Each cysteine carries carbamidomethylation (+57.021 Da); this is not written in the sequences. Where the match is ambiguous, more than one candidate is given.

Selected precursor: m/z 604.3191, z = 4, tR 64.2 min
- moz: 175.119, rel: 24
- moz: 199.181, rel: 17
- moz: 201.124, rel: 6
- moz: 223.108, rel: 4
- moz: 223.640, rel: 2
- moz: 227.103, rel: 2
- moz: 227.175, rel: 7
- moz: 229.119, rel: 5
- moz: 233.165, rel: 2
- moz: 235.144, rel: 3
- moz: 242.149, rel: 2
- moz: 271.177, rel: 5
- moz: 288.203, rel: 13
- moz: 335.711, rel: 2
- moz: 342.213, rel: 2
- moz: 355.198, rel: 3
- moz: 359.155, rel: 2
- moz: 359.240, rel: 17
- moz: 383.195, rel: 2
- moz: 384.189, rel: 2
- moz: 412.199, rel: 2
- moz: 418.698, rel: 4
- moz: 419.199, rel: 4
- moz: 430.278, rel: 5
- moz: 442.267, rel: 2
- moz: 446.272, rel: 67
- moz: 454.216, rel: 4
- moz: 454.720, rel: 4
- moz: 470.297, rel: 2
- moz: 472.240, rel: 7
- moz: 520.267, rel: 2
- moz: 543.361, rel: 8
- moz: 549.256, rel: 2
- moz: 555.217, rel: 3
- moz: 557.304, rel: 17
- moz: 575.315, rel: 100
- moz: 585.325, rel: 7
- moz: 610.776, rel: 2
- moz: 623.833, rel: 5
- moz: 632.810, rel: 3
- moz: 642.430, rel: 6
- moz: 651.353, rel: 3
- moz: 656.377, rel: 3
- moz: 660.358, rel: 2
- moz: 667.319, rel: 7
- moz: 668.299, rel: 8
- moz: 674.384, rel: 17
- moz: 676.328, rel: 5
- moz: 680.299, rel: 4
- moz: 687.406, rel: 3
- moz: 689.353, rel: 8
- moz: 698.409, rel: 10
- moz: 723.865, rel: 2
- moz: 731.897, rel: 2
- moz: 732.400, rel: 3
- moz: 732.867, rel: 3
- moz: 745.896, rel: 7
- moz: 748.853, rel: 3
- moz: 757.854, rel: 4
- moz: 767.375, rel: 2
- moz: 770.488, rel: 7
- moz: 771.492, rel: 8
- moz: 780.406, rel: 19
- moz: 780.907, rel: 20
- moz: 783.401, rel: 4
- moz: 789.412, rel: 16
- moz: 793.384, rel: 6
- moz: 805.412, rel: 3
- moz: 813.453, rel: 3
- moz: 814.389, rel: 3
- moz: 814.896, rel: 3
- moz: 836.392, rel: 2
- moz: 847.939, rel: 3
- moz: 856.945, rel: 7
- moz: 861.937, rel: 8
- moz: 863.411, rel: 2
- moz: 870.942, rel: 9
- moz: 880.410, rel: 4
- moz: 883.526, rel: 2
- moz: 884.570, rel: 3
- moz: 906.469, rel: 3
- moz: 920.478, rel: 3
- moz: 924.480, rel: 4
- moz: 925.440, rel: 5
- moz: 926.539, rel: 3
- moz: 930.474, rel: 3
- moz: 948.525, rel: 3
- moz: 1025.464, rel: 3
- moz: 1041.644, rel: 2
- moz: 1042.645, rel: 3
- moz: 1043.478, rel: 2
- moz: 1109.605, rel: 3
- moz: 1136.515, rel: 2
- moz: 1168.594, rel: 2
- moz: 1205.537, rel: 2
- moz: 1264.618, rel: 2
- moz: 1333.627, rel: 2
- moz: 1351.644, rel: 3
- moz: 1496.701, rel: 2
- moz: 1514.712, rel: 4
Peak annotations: 175.119 -> y_1, 288.203 -> y_2, 359.240 -> y_3, 446.272 -> y_4, 223.640 -> y_4^2+, 575.315 -> y_5, 674.384 -> y_6, 924.480 -> y_8, 1168.594 -> y_10, 227.175 -> b_2, 470.297 -> b_4, 585.325 -> b_5, 698.409 -> b_6, 1109.605 -> b_9, 623.833 -> b_10^2+, 689.353 -> b_11^2+, 745.896 -> b_12^2+, 789.412 -> b_13^2+, 870.942 -> b_14^2+, 920.478 -> b_15^2+, 271.177 -> y_2-17, 342.213 -> y_3-17, 557.304 -> y_5-18, 656.377 -> y_6-18, 906.469 -> y_8-18, 780.406 -> b_13-18^2+, 861.937 -> b_14-18^2+, 199.181 -> a_2, 201.124 -> internal LS, 229.119 -> internal DL, 359.155 -> internal KDD, 412.199 -> internal PWQ, 472.240 -> internal IKDD, 549.256 -> internal PWQH, 680.299 -> internal PWQHM, 793.384 -> internal PWQHML, 780.907 -> b_13-18^2+ isotope
Leading candidate: IIKDDLPWQHMLSYVESAIR - 99%
Molecular formula: C110H172N28O31S
Theoretical neutral mass: 2413.2464 Da
Mass error: +0.4 ppm
Explained intensity: 68%
Protein match: Nitrite/sulfite reductase (cysI1, Q0K7E6)
Residues: 216-235
Neutral mass: 2413.247 Da
Specificity: one end was not made by the enzyme

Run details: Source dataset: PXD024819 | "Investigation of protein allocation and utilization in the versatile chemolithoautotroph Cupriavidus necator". The origin of the sample is Cupriavidus necator H16. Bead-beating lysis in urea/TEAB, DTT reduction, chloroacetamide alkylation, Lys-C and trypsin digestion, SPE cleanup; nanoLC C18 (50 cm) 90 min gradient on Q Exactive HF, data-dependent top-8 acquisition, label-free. Sample details: strain: H16 (DSM 428); genome: GCA_000009285.2; material: whole cells; setting: chemostat steady state; medium: minimal medium, ammonium limitation (fructose carbon source); dilution rate: 0.25 per hour. Digestion was done with trypsin. The fragmentation method was HCD, and the measurements were made on Q Exactive HF.